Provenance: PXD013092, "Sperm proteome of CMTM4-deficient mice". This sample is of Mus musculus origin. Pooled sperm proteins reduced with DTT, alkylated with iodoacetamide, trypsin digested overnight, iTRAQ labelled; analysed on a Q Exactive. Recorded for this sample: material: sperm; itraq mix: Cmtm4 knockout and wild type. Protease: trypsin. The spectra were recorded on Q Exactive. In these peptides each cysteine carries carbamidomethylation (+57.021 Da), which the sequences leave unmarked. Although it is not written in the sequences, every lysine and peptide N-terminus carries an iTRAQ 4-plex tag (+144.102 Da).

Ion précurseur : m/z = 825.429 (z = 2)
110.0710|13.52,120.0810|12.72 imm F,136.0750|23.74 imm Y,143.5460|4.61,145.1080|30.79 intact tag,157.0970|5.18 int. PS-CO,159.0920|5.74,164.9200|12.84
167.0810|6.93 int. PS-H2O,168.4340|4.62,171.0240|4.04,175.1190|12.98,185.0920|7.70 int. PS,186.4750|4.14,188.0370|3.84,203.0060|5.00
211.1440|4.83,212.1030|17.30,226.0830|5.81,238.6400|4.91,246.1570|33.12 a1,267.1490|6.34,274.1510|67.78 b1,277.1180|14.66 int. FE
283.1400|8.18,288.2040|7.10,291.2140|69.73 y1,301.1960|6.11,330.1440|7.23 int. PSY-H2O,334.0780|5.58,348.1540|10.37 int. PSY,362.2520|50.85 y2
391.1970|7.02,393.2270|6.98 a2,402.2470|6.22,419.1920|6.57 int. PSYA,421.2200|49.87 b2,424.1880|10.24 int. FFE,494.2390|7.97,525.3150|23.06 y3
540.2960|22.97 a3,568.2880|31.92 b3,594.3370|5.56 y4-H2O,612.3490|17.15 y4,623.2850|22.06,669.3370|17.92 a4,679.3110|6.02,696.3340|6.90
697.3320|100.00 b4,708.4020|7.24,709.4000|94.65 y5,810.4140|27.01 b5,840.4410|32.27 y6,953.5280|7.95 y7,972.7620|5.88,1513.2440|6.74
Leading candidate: EFFEIMPSYAK (99%)
PTMs: only the fixed ones
Molecular formula: C73[13C]6H116N14[15N]2O20S
Cleavages seen: 10 of 10
Measured neutral mass: 1648.843 Da
Residues the ladder does not order: none